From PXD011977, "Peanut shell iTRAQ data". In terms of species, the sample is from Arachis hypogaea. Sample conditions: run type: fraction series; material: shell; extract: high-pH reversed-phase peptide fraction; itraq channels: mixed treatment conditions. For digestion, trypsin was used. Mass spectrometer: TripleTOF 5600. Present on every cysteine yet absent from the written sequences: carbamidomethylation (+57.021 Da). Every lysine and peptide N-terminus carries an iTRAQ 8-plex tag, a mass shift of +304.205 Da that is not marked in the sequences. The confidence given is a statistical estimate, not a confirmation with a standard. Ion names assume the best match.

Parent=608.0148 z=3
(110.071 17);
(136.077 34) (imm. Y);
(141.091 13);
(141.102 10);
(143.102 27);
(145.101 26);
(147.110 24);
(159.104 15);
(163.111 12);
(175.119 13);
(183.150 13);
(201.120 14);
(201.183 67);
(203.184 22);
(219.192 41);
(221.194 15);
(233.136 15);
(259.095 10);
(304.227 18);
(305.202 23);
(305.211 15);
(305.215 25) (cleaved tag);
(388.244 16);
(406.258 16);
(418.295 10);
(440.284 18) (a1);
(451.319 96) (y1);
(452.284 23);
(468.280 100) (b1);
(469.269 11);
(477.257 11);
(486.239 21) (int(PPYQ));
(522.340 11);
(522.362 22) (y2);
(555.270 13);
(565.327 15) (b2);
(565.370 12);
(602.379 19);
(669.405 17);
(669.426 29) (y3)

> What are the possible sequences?
YPPYQSIFAK
Certainty: almost certain
Next best: n/a

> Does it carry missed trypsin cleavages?
Count: 0.

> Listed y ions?
y1, y2 and y3.